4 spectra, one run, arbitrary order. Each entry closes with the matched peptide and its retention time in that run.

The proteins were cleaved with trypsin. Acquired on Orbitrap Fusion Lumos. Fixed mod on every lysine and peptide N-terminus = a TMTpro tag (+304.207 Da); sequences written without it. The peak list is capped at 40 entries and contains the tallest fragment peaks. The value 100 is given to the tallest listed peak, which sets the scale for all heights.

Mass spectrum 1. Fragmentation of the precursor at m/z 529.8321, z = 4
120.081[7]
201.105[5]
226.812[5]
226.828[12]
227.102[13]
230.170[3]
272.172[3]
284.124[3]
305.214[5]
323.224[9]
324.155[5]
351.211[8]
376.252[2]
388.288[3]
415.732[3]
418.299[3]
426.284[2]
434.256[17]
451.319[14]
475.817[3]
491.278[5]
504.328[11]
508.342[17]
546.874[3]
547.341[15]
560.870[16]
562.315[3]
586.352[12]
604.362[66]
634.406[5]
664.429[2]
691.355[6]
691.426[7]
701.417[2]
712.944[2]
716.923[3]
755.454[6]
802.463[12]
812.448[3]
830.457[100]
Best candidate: GGKVGLFGGAGVGK (confidence 0.99)
Fragment matches:
y(1): 451.319
y(2): 508.342
y(4): 664.429
b(3)++: 426.284
b(4)++: 475.817
b(5)++: 504.328
b(6)++: 560.870
b(7)++: 634.406
b(9)++: 691.426
b(11)++: 755.454
F immonium: 120.081
tag ion: 305.214
Eluted at 65.9 min

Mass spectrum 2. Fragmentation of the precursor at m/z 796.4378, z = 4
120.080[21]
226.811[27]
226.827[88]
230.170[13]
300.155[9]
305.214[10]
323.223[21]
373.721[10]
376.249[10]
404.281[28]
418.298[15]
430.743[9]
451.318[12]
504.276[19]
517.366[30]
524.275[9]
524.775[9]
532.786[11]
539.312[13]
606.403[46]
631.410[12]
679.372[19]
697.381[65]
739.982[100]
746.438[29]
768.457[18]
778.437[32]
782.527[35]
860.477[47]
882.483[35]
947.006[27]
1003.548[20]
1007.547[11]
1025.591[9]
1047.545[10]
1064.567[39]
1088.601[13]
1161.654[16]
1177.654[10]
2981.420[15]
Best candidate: VINDNFGIIEGLMTTVHATTATQK (confidence 0.99)
Fragment matches:
y(1): 451.318
y(8): 1161.654
y(14)++: 882.483
y(15)++: 947.006
y(16)++: 1003.548
y(18)++: 1088.601
b(1): 404.281
b(2): 517.366
b(3): 631.410
b(4): 746.438
b(5): 860.477
b(6): 1007.547
b(7): 1064.567
b(8): 1177.654
b(7)-NH3: 1047.545
internal-IEG: 300.155
F immonium: 120.080
tag ion: 305.214
Eluted at 89.0 min

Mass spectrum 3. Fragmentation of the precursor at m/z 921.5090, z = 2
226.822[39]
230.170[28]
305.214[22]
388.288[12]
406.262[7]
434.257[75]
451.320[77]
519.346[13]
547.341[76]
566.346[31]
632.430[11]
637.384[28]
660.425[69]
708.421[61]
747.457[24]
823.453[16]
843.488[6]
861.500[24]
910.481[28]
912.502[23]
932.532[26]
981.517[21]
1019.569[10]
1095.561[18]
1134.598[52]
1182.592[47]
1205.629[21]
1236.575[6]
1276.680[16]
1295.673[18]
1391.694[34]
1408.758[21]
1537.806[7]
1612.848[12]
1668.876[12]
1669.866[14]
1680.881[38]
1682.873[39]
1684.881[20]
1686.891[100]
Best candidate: ELISNASDAADK (confidence 0.99)
Fragment matches:
y(1): 451.320
y(2): 566.346
y(3): 637.384
y(4): 708.421
y(5): 823.453
y(6): 910.481
y(7): 981.517
y(8): 1095.561
y(9): 1182.592
y(10): 1295.673
y(11): 1408.758
b(1): 434.257
b(2): 547.341
b(3): 660.425
b(4): 747.457
b(5): 861.500
b(6): 932.532
b(7): 1019.569
b(8): 1134.598
b(9): 1205.629
b(10): 1276.680
b(11): 1391.694
b(5)-H2O: 843.488
a(1): 406.262
a(2): 519.346
a(3): 632.430
parent-H2O++: 912.502
tag ion: 305.214
Eluted at 56.4 min

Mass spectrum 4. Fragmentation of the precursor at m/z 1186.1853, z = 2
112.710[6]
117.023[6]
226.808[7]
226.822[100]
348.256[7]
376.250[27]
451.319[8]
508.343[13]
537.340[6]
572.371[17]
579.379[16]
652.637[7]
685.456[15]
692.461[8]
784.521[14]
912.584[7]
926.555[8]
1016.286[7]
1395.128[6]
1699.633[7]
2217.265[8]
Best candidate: APVIVQFSNGGASFIAGK (confidence 0.99)
Fragment matches:
y(1): 451.319
y(2): 508.343
y(3): 579.379
y(4): 692.461
y(6): 926.555
b(1): 376.250
b(3): 572.371
b(4): 685.456
b(5): 784.521
b(6): 912.584
a(1): 348.256
internal-PVIVQ: 537.340
Eluted at 85.1 min